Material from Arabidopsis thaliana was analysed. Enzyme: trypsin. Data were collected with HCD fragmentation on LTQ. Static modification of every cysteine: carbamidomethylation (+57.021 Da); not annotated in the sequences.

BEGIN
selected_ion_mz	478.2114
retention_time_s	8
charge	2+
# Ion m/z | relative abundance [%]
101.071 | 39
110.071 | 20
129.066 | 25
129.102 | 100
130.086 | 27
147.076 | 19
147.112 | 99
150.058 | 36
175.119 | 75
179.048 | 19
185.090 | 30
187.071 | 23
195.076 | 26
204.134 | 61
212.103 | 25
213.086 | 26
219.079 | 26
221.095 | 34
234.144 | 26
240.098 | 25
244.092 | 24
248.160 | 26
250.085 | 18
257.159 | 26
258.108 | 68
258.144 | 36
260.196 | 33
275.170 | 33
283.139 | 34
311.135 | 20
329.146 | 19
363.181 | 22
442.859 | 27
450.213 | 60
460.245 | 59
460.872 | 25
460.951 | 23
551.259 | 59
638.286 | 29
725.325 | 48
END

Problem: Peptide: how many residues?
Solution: The peptide is 9 residues long.

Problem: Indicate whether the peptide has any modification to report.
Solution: No, there is none to report.

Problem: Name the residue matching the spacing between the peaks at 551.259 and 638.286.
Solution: A gap of 87.027 fits serine (S), residue mass 87.032.

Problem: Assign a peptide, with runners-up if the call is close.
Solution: ETSSTSGMR (99%)

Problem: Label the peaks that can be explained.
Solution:
175.119 → y1+
450.213 → y4+
551.259 → y5+
725.325 → y7+
638.286 → y6+
213.086 → b2-H2O+
363.181 → y3+
311.135 → y6-NH3++

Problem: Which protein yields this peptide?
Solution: Diphosphomevalonate decarboxylase MVD1, peroxisomal (MVD1, O23722), residues 213 to 221 (other genes whose proteins hold it: 6).

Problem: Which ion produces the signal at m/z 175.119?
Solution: You are looking at y1+ at m/z 175.119, which corresponds to the last residue (R), charge 1+.

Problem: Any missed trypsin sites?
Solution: No missed sites.

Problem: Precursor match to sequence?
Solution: theoretical_mz=478.2111; error=+0.6 ppm.